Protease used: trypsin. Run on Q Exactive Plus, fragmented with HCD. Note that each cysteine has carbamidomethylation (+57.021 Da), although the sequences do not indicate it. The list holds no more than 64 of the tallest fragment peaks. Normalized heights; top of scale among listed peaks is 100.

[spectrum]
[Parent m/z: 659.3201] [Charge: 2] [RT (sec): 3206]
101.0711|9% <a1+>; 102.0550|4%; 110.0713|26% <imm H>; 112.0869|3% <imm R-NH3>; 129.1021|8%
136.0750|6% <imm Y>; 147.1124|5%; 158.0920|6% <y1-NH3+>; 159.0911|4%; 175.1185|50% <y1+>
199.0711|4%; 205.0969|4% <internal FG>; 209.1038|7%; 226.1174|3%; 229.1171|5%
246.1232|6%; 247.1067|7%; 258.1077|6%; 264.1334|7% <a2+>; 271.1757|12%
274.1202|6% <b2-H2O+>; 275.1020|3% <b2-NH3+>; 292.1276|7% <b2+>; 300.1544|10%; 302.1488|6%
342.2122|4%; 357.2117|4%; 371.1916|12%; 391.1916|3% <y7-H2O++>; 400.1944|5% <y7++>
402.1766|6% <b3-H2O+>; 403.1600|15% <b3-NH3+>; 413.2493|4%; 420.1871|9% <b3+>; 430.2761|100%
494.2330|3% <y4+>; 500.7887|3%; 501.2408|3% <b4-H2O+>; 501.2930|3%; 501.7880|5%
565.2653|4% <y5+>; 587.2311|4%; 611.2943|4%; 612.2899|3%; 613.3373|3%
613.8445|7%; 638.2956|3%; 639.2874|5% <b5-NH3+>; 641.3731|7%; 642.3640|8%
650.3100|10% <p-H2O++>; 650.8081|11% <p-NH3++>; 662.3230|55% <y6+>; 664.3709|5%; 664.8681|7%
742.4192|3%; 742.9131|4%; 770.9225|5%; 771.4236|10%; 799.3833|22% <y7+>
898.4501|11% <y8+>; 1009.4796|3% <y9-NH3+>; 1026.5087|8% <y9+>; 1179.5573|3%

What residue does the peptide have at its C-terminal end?
Residue: arginine (R).

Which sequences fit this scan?
QYQVHPAFGDR [near certain]

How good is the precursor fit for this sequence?
The calculated value is m/z 659.3204, and the resulting error is -0.4 ppm.

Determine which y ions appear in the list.
y1, y4, y5, y6, y7, y8 and y9.

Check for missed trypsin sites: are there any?
Count: 0.

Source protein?
Proline dehydrogenase 1, mitochondrial (Prodh, Q9WU79), residues 179 to 189.